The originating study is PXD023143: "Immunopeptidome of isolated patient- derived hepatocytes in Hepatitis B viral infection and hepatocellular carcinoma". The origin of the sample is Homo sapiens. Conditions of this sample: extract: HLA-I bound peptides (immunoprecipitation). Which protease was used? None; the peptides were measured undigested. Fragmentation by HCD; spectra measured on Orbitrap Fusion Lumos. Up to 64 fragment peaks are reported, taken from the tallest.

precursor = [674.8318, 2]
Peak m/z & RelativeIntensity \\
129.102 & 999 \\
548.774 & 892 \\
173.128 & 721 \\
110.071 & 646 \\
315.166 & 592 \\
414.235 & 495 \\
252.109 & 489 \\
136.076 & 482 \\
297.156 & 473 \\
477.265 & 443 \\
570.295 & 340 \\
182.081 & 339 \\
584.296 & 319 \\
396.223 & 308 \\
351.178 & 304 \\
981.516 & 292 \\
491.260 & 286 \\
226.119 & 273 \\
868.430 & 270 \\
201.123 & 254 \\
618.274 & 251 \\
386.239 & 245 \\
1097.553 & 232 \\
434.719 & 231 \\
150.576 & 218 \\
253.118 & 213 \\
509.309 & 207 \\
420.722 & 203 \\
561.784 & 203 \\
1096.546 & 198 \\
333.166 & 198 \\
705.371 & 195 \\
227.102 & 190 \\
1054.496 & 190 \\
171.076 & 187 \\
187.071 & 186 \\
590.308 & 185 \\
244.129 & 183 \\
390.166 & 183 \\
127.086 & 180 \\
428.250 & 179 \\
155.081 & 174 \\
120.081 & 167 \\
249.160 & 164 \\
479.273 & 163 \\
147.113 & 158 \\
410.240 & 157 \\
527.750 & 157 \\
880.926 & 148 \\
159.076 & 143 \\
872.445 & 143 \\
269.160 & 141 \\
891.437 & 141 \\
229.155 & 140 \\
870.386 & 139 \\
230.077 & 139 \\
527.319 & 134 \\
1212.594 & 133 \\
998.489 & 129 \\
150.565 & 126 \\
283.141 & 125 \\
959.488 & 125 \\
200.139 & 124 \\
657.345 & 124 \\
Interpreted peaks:
mz,ion
182.081,y1 +Y
253.118,y2 +A
870.386,y7
998.489,y8 +K
1097.553,y9 +V
252.109,b2 +HN
351.178,b3 +V
479.273,b4 +K
705.371,b6 +PE
868.430,b7 +Y
434.719,b7++
981.516,b8 +L
491.260,b8++
1096.546,b9 +D
548.774,b9++
584.296,b10++ +A
333.166,b3-H2O
390.166,int. PEY
618.274,int. PEYLD
110.071,imm. H
136.076,imm. Y
Hits:
* HNVKPEYLDAY | high
PTMs: none
Monoisotopic mass: 1347.6459 Da
Error: +2.3 ppm
Backbone bonds with an ion: 8 of 10
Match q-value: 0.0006
Residues the ladder does not order: H1-N2, P5-E6